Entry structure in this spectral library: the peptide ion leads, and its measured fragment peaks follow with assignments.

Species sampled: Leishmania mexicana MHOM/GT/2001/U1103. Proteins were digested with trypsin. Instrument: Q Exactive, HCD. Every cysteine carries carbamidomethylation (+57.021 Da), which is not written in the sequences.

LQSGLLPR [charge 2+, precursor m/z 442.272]
- 183.1129 : 24
- 183.1491 : 40 "int LP-CO"
- 185.1649 : 24
- 187.1444 : 25
- 197.1283 : 64
- 198.0872 : 27
- 199.0713 : 18
- 200.1396 : 28
- 201.1233 : 22
- 208.0965 : 114
- 211.1437 : 19 "int LP"
- 212.1382 : 40
- 213.1226 : 18
- 214.1538 : 17 "a(2)"
- 215.1387 : 16
- 225.1231 : 108 "b(2)-NH3"
- 228.1339 : 23
- 230.1498 : 29
- 240.1342 : 23 "int SGL-H2O"
- 242.1494 : 103 "b(2)"
- 244.1647 : 36
- 251.1495 : 26
- 253.0926 : 39
- 254.1608 : 19 "y(2)-H2O"
- 255.1449 : 374 "y(2)-NH3"
- 258.1445 : 160 "int SGL"
- 260.1967 : 25
- 272.1716 : 279 "y(2)"
- 288.2031 : 18
- 306.1592 : 196
- 309.1563 : 30
- 312.1543 : 35 "b(3)-NH3"
- 323.1712 : 17
- 327.2030 : 18
- 329.1867 : 19
- 341.1810 : 51
- 343.2352 : 20
- 351.1668 : 15
- 368.1908 : 15 "b(4)-H2O"
- 368.2294 : 55 "y(3)-NH3"
- 369.1760 : 41 "b(4)-NH3"
- 371.2322 : 22
- 376.7228 : 46 "y(7)-H2O^2"
- 385.2556 : 151 "y(3)"
- 409.2077 : 18
- 414.2867 : 48
- 421.1866 : 22
- 439.1941 : 22
- 477.2423 : 48
- 481.2748 : 19 "b(5)-H2O"
- 498.3392 : 48 "y(4)"
- 520.2544 : 37
- 538.2634 : 19
- 555.3612 : 214 "y(5)"
- 617.3065 : 170
- 624.3826 : 26 "y(6)-H2O"
- 625.3752 : 18
- 642.3928 : 1000 "y(6)"
- 652.3785 : 26
- 714.3583 : 57
- 735.4142 : 30
- 752.4385 : 25 "y(7)-H2O"
- 753.4233 : 218 "y(7)-NH3"
- 770.4524 : 115 "y(7)"
ID confidence: secure

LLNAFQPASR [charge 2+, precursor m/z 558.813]
- 183.1128 : 130
- 186.0876 : 121
- 187.1440 : 232
- 197.1285 : 334
- 199.1804 : 622 "a(2)"
- 201.1231 : 252
- 212.1027 : 155
- 215.1387 : 491
- 219.1121 : 160
- 225.1230 : 154
- 227.1753 : 235 "b(2)"
- 228.1339 : 132
- 228.1711 : 94
- 229.1189 : 94
- 229.1547 : 117
- 241.1303 : 148
- 243.1326 : 129
- 246.1806 : 526
- 256.1285 : 116 "int PAS"
- 260.1962 : 123
- 272.1237 : 258
- 288.0827 : 169
- 299.1709 : 97 "int LNA"
- 333.1552 : 165 "int NAF"
- 340.1614 : 158
- 341.1470 : 115
- 341.2165 : 171 "b(3)"
- 354.1656 : 121
- 359.1565 : 177
- 369.1398 : 94
- 387.1506 : 209
- 402.2711 : 370
- 404.2496 : 106
- 413.2128 : 279 "y(4)-NH3"
- 430.2381 : 680 "y(4)"
- 458.2728 : 111
- 475.2878 : 134
- 499.2865 : 97
- 517.3002 : 610
- 527.2938 : 323
- 540.2880 : 106 "y(5)-H2O"
- 545.3038 : 718
- 630.3921 : 607
- 632.3247 : 652
- 645.3932 : 220
- 646.3879 : 160
- 658.3884 : 542
- 705.3668 : 585 "y(6)"
- 715.4086 : 165
- 731.4443 : 196
- 741.4234 : 483
- 745.4037 : 215
- 758.4583 : 133
- 759.4417 : 306
- 776.4031 : 372 "y(7)"
- 802.4741 : 298
- 830.4736 : 287
- 846.4556 : 187
- 873.4058 : 173
- 890.4462 : 1000 "y(8)"
- 903.5321 : 144
- 913.5079 : 325
- 931.5110 : 138
- 1003.5178 : 126 "y(9)"
ID confidence: secure

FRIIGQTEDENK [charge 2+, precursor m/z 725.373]
- 209.0917 : 156
- 226.1188 : 335
- 231.0972 : 72 "int TE"
- 244.1287 : 159 "y(2)-NH3"
- 245.0773 : 51 "int ED"
- 261.1548 : 370 "y(2)"
- 263.9615 : 29
- 274.5187 : 30
- 287.1514 : 309 "b(2)-NH3"
- 304.1763 : 164 "b(2)"
- 319.1170 : 26
- 324.0794 : 28
- 337.1499 : 36
- 344.2187 : 30
- 346.1241 : 56 "int TED"
- 355.1615 : 45
- 372.1872 : 168 "y(3)-H2O"
- 372.2334 : 41
- 390.1969 : 119 "y(3)"
- 400.2331 : 159 "b(3)-NH3"
- 417.2604 : 69 "b(3)"
- 488.1726 : 35
- 502.3495 : 126 "a(4)"
- 505.2272 : 64 "y(4)"
- 530.3458 : 232 "b(4)"
- 578.2873 : 35
- 587.3646 : 67 "b(5)"
- 604.3937 : 55
- 687.4286 : 49 "a(6)"
- 715.4207 : 260 "b(6)"
- 772.4595 : 53
- 788.4814 : 119 "a(7)"
- 816.4680 : 60 "b(7)"
- 917.5184 : 181
- 945.4991 : 220
- 946.5166 : 57
- 962.5411 : 45
- 978.6943 : 48
- 988.5597 : 132
- 1042.5021 : 45
- 1060.5403 : 1000 "b(9)"
- 1147.5662 : 44
- 1161.5853 : 203 "a(10)"
- 1189.5890 : 317 "b(10)"
- 1190.5779 : 60
- 1206.6038 : 55
- 1275.6309 : 126 "a(11)"
- 1303.6278 : 174 "b(11)"
- 1304.6229 : 303
ID confidence: secure

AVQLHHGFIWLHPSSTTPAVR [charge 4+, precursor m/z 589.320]
- 187.1444 : 71
- 199.1805 : 62
- 200.1396 : 57
- 201.1236 : 77
- 204.1339 : 57
- 226.0820 : 300
- 228.1346 : 74
- 235.1205 : 61
- 244.0923 : 116
- 246.1564 : 56
- 251.1498 : 111
- 254.1133 : 50
- 272.1721 : 85
- 274.1880 : 100 "y(2)"
- 275.1253 : 62
- 299.1382 : 73
- 299.1714 : 51 "b(3)"
- 312.1548 : 48
- 329.1824 : 122
- 338.1817 : 290
- 345.2244 : 51 "y(3)"
- 357.1768 : 112
- 358.2103 : 370
- 362.1825 : 66
- 379.2081 : 52 "int QLH"
- 425.2488 : 86 "y(4)-NH3"
- 428.2121 : 51
- 437.2287 : 56 "int WLH"
- 442.2766 : 305 "y(4)"
- 455.2345 : 61
- 472.2523 : 149
- 516.2532 : 61
- 543.3243 : 76 "y(5)"
- 582.2509 : 48
- 586.3377 : 62
- 641.3203 : 65
- 644.3765 : 75 "y(6)"
- 695.3391 : 123
- 703.3301 : 60
- 716.3782 : 55
- 726.4078 : 60
- 731.4030 : 222 "y(7)"
- 748.3981 : 66
- 749.3999 : 160
- 754.4038 : 65
- 774.4006 : 81
- 815.4295 : 54
- 816.4174 : 78
- 817.4193 : 112
- 818.4344 : 323 "y(8)"
- 820.4371 : 176
- 822.3829 : 73
- 845.4120 : 113
- 871.4581 : 70
- 890.4568 : 68 "b(8)"
- 891.4617 : 135
- 897.4811 : 70 "y(9)-H2O"
- 898.4720 : 67
- 915.4885 : 1000 "y(9)"
- 919.4201 : 55
- 1002.4952 : 58
- 1003.5361 : 59
- 1052.5439 : 178 "y(10)"
- 1115.5789 : 62
ID confidence: secure

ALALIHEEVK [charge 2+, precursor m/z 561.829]
- 185.1286 : 1000 "b(2)"
- 199.1806 : 95
- 201.1229 : 99
- 207.1126 : 85
- 211.1439 : 61
- 230.1136 : 49
- 233.1280 : 81
- 239.1134 : 58 "int HE-CO"
- 246.1808 : 263 "y(2)"
- 249.0979 : 53 "int HE-H2O"
- 251.1501 : 161 "int IH"
- 253.1901 : 56
- 256.1653 : 645 "b(3)"
- 257.1655 : 61
- 259.0924 : 63 "int EE"
- 261.1234 : 52
- 267.1084 : 267 "int HE"
- 296.1247 : 50
- 298.2121 : 90 "int LAL"
- 312.1555 : 57
- 321.1676 : 80 "y(5)^2"
- 341.2538 : 71 "a(4)"
- 357.2133 : 102 "y(3)-H2O"
- 364.2347 : 116 "int LIH"
- 369.2494 : 112 "b(4)"
- 375.2261 : 92 "y(3)"
- 377.7071 : 56 "y(6)^2"
- 378.1396 : 216 "int HEE-H2O"
- 380.1938 : 152 "int IHE"
- 385.1718 : 63
- 388.2309 : 59
- 396.1507 : 311 "int HEE"
- 407.2749 : 73
- 435.2723 : 153 "int ALIH"
- 442.2407 : 48
- 467.2235 : 78
- 469.7686 : 47 "y(8)^2"
- 474.3046 : 51
- 486.2562 : 124 "y(4)-H2O"
- 493.2751 : 64 "int LIHE"
- 495.2203 : 251 "int HEEV"
- 501.3139 : 51
- 504.2667 : 308 "y(4)"
- 509.2343 : 213 "int IHEE"
- 536.3195 : 45
- 564.3140 : 194
- 580.3002 : 52
- 588.3508 : 100
- 608.3071 : 172
- 622.3212 : 156
- 623.3166 : 144 "y(5)-H2O"
- 641.3245 : 710 "y(5)"
- 689.3944 : 115
- 693.3567 : 327
- 721.3804 : 71
- 754.4089 : 374 "y(6)"
- 792.4265 : 151
- 802.4896 : 64
- 847.4672 : 48
- 867.4940 : 221 "y(7)"
- 877.4786 : 54 "b(8)"
- 892.4875 : 59
- 893.5002 : 66
- 938.5306 : 386 "y(8)"
ID confidence: secure